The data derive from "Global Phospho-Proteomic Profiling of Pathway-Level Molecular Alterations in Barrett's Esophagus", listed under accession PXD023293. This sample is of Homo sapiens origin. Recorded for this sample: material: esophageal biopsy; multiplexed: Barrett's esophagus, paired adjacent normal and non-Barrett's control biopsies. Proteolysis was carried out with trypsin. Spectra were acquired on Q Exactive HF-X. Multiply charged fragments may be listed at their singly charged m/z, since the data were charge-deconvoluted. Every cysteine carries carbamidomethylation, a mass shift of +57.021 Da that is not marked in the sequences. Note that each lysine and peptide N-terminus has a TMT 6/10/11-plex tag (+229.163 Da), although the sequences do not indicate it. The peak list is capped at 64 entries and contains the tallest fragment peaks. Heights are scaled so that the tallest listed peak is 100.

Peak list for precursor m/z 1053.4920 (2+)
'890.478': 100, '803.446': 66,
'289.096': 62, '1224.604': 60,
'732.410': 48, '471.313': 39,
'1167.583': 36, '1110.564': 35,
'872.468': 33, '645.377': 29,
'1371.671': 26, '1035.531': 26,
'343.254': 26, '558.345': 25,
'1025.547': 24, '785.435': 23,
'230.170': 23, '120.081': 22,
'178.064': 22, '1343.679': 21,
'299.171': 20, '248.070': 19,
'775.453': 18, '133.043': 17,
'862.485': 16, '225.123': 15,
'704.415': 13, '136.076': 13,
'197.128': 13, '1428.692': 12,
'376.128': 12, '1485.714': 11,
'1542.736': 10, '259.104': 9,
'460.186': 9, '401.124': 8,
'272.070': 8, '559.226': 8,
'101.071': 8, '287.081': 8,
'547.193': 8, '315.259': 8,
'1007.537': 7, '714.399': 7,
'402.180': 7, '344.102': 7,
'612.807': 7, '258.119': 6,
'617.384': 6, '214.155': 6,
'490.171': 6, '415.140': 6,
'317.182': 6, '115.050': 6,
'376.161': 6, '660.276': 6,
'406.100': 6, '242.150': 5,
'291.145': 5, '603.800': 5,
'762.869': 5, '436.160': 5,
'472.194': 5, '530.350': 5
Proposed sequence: LQSSSASYGGGFGGGSCQLG
Estimated probability: 99%
Modified residues: only the fixed ones
Formula: C85[13C]4H137N24[15N]O32S
Theoretical neutral mass: 2104.9687 Da
Mass error: +0.4 ppm
Share of listed intensity explained: 83%
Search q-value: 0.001
Protein's organism: Homo sapiens
Neutral mass: 2104.969 Da
Stretches of unproven order: Y8-G9, S16-C17, Q18-G20
Fragment annotation:
- 317.18: y3
- 343.25: b1
- 471.31: b2
- 558.35: b3
- 645.38: b4
- 732.41: b5
- 803.45: b6
- 890.48: b7
- 1110.56: b9
- 1167.58: b10
- 1224.60: b11
- 1371.67: b12
- 1428.69: b13
- 1485.71: b14
- 1542.74: b15
- 299.17: y3-H2O
- 460.19: y4-NH3
- 660.28: y7-H2O
- 714.40: b5-H2O
- 785.44: b6-H2O
- 872.47: b7-H2O
- 1035.53: b8-H2O
- 315.26: a1
- 530.35: a3
- 617.38: a4
- 704.42: a5
- 775.45: a6
- 862.49: a7
- 1343.68: a12
- 115.05: int(GG)
- 214.16: int(QL-CO)
- 242.15: int(QL)
- 248.07: int(SC)
- 259.10: int(GGGS)
- 289.10: int(CQ)
- 376.13: int(SCQ)
- 402.18: int(CQL)
- 101.07: immonium Q
- 120.08: immonium F
- 133.04: immonium C(cam)
- 136.08: immonium Y
- 230.17: tag ion